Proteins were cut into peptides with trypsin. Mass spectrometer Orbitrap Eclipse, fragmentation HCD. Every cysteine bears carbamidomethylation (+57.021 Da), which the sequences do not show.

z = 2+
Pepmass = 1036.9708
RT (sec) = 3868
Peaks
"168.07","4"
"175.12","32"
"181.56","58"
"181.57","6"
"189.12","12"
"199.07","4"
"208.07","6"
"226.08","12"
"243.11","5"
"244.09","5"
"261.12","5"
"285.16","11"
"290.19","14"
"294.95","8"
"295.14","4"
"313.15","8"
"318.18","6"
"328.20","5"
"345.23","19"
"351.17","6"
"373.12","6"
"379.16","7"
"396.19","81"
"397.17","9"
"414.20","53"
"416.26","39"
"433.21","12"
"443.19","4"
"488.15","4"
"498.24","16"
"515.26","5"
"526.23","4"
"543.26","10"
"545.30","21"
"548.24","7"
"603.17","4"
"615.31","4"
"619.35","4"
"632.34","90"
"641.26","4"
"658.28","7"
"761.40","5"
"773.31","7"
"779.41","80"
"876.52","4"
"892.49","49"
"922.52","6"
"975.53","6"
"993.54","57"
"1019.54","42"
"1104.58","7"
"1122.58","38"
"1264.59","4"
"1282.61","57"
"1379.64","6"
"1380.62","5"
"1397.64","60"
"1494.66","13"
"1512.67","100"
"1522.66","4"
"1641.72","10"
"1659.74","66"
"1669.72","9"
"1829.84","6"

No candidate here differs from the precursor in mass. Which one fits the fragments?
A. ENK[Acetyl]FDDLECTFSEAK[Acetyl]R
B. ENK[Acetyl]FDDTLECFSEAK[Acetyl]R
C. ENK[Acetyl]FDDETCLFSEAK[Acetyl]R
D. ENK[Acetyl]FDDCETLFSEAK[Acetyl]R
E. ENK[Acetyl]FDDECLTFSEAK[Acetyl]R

D: ENK[Acetyl]FDDCETLFSEAK[Acetyl]R.

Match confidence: 90%
Fragment assignments:
y12 1512.67
y5 632.34
b3-H2O 396.19
y6 779.41
y13 1659.74
y11 1397.64
y8 993.54
y10 1282.61
b3 414.20
y7 892.49
y3 416.26
y9 1122.58
y1 175.12
y4 545.30
y2 345.23
int. K[Acetyl]F-CO 290.19
y12-H2O 1494.66
int. K[Acetyl]FD 433.21
b2-H2O 226.08
int. NK[Acetyl] 285.16
b4-H2O 543.26
y13-H2O 1641.72
b3-NH3 397.17
y9-H2O 1104.58
b5-H2O 658.28
b6-H2O 773.31
int. K[Acetyl]FDD 548.24
int. K[Acetyl]F 318.18
y11-H2O 1379.64
y14 1829.84
y8-H2O 975.53
y11-NH3 1380.62
y2-NH3 328.20
y6-H2O 761.40
b2 244.09
y10-H2O 1264.59
y5-NH3 615.31